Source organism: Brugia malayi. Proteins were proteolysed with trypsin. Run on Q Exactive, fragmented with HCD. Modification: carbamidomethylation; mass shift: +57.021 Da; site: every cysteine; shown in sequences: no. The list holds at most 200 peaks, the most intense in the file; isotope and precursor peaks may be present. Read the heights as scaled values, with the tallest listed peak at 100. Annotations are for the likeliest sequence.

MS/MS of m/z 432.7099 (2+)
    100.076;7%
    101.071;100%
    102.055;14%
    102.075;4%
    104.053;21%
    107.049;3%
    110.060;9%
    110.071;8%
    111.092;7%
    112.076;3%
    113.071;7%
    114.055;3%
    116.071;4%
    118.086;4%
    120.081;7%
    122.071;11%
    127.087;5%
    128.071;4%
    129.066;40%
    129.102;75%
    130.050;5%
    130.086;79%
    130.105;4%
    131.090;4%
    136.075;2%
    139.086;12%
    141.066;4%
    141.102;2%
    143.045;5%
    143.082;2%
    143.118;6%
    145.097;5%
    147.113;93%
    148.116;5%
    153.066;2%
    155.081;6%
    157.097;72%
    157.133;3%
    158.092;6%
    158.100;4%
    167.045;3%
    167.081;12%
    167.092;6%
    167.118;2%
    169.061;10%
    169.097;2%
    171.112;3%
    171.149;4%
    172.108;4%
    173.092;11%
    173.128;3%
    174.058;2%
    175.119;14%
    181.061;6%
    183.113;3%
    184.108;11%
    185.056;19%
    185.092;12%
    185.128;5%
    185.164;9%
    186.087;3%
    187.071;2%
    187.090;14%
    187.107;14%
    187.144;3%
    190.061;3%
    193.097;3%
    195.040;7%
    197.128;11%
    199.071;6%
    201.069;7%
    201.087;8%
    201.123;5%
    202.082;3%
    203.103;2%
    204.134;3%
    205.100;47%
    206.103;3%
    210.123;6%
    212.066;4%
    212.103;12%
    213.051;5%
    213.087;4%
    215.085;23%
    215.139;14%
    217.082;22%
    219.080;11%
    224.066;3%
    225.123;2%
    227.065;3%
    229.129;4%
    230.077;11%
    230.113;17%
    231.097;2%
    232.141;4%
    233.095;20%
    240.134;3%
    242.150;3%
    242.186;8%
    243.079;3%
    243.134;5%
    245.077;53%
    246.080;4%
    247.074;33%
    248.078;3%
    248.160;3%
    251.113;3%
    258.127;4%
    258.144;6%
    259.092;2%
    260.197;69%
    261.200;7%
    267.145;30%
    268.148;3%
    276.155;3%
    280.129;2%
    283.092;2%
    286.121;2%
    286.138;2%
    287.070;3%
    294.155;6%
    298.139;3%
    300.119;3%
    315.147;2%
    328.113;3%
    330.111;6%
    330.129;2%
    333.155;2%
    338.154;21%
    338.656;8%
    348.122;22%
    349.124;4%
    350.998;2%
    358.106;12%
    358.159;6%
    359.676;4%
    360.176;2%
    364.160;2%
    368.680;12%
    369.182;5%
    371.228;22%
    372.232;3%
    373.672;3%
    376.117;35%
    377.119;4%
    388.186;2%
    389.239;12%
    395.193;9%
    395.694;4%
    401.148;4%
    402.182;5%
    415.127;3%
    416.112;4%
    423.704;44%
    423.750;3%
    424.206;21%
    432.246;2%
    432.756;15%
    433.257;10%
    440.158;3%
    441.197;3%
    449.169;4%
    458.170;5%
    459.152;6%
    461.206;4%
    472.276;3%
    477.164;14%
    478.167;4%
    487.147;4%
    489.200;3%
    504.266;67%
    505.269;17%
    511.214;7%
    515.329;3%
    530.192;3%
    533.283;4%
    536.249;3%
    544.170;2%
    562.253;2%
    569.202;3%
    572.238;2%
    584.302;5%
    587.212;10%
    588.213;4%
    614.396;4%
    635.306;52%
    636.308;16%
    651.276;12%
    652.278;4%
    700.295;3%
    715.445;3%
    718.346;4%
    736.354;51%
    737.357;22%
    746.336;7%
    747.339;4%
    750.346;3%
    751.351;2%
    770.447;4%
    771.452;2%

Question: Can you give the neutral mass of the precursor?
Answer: Mass (neutral) 863.405 Da, computed as (m/z − 1.00728) × 2.

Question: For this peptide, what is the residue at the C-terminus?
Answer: K, that is, lysine.

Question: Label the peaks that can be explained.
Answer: 101.071 = a2, 147.113 = y1, 130.086 = y1-NH3, 129.102 = y1-H2O, 260.197 = y2, 504.266 = y4, 245.077 = DE internal, 635.306 = y5, 736.354 = y6, 205.100 = TM-CO internal, 423.704 = parent-H2O²⁺, 129.066 = b2, 376.117 = MDE internal, 247.074 = MD internal, 215.085 = TM-H2O internal, 371.228 = y3-H2O, 348.122 = TMD internal, 737.357 = y6 isotope, 217.082 = DE-CO internal, 424.206 = parent-H2O²⁺ isotope, 104.053 = M immonium, 233.095 = TM internal, 505.269 = y4 isotope, 230.113 = b3, 636.308 = y5 isotope, 215.139 = EI-CO internal, 102.055 = E immonium, 477.164 = TMDE internal, 212.103 = b3-H2O, 368.680 = y6²⁺, 358.106 = MDE-H2O internal, 389.239 = y3, 219.080 = MD-CO internal, 173.092 = AT internal, 587.212 = b6-H2O, 395.193 = y7-H2O²⁺, 242.186 = y2-H2O, 261.200 = y2 isotope, 330.111 = TMD-H2O internal, 358.159 = DEI internal, 155.081 = AT-H2O internal, 369.182 = y6²⁺ isotope, 148.116 = y1 isotope, 458.170 = b5-H2O, 145.097 = AT-CO internal, 243.134 = EI internal, 246.080 = DE internal isotope, 478.167 = TMDE internal isotope, 359.676 = y6-H2O²⁺, 395.694 = y7-H2O²⁺ isotope, 131.090 = y1-NH3 isotope, 588.213 = b6-H2O isotope, 102.075 = a2 isotope, 718.346 = y6-H2O, 377.119 = MDE internal isotope, 130.105 = y1-H2O isotope, 349.124 = TMD internal isotope, 206.103 = TM-CO internal isotope, 489.200 = MDEI internal, 372.232 = y3-H2O isotope, 227.065 = DE-H2O internal, 248.078 = MD internal isotope, 700.295 = b7-H2O, 360.176 = y6-H2O²⁺ isotope, 225.123 = EI-H2O internal

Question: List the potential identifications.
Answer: GATMDEIK
Probability correct: 99%

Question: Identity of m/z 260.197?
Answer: The peak at m/z 260.197 belongs to y2, i.e. the last 2 residues (IK), charge 1+.